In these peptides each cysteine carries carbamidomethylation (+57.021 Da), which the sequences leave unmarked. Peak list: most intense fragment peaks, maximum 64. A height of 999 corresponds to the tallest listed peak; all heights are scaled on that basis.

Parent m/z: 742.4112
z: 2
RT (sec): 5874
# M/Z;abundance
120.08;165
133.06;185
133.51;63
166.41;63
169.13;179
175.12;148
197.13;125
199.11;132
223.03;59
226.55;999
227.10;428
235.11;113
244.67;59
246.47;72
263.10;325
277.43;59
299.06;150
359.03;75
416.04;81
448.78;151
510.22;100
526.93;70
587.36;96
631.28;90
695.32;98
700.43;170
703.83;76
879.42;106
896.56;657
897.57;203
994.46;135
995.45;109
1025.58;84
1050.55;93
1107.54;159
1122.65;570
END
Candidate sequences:
- FDVPEPVLAVLER (0.99)
Mods: none
Calculated mass: 1482.8082 Da
Mass error: -0.3 ppm
Intensity explained: 37%
Cleavages seen: 6 of 12
Protein: NADPH:adrenodoxin oxidoreductase, mitochondrial (FOMPIDRAFT_1079005, S8E3G4)
Position in protein: 183-195
Observed mass: 1482.808 Da
Residues the ladder does not order: F1-D2, P4-E5, P6-V7, A9-E12
Peak assignments:
m/z 120.08: imm F
m/z 175.12: y1
m/z 235.11: a2
m/z 263.10: b2
m/z 448.78: y8^2
m/z 587.36: y5
m/z 700.43: y6
m/z 896.56: y8
m/z 1122.65: y10

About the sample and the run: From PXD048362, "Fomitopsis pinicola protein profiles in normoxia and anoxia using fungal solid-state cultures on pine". Origin (species): Fomitopsis pinicola. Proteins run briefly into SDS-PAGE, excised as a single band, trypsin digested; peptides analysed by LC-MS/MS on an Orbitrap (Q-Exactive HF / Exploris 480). Enzyme used for proteolysis: trypsin. The spectra were recorded on Orbitrap Exploris 480.